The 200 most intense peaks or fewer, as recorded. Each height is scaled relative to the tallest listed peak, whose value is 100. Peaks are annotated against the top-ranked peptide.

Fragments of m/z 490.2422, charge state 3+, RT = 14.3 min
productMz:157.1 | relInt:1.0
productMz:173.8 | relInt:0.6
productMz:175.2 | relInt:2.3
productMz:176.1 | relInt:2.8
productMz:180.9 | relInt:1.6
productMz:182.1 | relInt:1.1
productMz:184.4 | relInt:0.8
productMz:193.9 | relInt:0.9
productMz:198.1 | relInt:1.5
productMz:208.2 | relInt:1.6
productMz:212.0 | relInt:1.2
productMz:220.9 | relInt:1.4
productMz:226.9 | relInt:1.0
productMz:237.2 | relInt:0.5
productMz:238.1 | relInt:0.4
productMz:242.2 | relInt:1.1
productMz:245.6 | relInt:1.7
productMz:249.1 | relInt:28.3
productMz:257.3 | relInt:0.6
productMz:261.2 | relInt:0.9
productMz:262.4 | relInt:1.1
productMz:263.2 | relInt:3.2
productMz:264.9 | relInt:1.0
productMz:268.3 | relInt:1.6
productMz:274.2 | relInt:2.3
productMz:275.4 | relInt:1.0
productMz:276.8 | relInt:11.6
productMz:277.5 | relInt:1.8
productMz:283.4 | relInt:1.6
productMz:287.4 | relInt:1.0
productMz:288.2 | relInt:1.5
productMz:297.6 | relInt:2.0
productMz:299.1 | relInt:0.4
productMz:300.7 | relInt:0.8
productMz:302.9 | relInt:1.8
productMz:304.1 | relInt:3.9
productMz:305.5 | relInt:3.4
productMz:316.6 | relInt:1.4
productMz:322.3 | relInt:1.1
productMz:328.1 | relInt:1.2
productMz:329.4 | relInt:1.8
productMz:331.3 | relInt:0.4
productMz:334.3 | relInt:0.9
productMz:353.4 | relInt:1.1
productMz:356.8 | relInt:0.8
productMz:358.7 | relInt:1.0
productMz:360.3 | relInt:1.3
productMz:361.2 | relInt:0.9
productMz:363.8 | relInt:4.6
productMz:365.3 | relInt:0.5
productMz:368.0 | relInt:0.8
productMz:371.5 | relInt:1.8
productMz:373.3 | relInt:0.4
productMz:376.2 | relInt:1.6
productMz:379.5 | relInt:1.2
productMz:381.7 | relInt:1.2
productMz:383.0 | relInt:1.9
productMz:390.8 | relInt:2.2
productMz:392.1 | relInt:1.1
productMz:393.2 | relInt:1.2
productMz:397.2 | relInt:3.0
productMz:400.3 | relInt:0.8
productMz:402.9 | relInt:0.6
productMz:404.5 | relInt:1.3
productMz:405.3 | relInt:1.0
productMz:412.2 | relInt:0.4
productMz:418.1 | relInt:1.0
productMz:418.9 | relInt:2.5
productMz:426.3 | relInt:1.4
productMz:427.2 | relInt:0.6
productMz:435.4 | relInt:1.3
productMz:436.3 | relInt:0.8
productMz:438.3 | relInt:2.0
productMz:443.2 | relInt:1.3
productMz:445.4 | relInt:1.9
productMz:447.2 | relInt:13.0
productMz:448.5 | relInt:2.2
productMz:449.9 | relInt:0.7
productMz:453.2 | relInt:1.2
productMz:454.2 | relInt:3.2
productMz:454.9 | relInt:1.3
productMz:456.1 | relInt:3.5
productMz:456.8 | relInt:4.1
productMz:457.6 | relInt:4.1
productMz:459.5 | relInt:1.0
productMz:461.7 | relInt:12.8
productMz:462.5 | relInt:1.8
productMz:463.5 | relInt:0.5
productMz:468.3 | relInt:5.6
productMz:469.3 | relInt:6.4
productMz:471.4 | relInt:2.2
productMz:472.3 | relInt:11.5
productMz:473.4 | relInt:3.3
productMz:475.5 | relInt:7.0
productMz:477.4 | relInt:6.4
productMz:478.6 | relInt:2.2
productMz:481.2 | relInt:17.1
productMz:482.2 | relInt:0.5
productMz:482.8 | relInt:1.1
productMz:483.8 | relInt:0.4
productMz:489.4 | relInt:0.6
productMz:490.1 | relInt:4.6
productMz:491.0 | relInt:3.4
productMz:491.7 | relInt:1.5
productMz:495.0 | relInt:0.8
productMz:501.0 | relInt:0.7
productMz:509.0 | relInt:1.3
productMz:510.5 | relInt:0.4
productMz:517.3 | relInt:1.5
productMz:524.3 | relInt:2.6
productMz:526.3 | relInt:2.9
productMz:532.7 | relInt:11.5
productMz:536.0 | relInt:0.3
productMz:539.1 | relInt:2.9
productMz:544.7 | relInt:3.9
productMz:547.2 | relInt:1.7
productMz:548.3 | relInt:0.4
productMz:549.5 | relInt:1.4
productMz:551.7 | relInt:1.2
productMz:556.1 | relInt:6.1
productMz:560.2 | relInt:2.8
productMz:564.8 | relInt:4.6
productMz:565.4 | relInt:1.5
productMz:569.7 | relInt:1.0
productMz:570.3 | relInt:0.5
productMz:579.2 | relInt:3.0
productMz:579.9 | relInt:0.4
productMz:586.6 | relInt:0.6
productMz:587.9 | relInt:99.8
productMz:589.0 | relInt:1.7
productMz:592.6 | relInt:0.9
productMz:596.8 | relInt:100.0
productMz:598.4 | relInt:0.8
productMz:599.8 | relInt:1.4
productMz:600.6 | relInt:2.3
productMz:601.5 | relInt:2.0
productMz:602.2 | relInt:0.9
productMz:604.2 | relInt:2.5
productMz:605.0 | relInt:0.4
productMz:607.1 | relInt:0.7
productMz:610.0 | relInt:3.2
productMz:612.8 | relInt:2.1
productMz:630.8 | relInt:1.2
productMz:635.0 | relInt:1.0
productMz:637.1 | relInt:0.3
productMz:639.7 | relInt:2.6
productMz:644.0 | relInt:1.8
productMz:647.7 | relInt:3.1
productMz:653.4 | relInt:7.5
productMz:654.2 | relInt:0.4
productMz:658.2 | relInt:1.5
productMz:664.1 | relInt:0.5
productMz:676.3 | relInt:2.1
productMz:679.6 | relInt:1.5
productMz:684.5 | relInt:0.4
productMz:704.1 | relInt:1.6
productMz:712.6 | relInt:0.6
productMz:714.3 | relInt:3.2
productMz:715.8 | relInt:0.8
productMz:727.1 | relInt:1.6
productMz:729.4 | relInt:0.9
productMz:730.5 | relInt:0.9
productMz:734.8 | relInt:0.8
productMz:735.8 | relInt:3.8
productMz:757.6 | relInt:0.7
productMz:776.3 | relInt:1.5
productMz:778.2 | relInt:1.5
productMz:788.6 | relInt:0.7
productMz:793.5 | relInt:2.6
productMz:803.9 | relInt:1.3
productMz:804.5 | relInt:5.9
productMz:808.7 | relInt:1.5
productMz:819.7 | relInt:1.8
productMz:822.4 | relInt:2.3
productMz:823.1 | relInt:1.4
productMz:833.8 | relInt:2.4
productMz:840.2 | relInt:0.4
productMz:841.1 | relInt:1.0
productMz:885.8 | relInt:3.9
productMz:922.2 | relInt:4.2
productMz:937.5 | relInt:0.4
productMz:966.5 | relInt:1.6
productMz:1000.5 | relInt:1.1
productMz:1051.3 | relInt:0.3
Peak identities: 532.7 = y(8)^2, 596.8 = y(9)^2 +Q, 653.4 = y(10)^2 +I, 397.2 = b(6)^2, 922.2 = b(7) +E, 461.7 = b(7)^2, 526.3 = b(8)^2 +E, 647.7 = b(10)^2 +NE, 587.9 = y(9)-18^2, 249.1 = a(2), 276.8 = b(2) or b(4)^2
Top hit: YIQM[Oxidation]KLEENER 99%
Molecular formula: C62H101N17O22S
Monoisotopic mass: 1467.7028 Da
Bonds covered: 7 of 10
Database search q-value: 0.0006
From protein: V-type ATP synthase subunit D (atpD, A0A2T5IRF9)
Precursor neutral mass: 1467.705 Da

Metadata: Sample source (organism): Trichococcus patagoniensis. Cells lysed by French press; 40 µg protein run briefly on SDS gel, Coomassie stained, reduced and carbamidomethylated, cut into 4 slices, in-gel trypsin digestion; nanoLC–LTQ-Orbitrap XL MS/MS. The digest was prepared with trypsin. Fragmented by CID. Expect fragment mass errors of up to 0.5 m/z.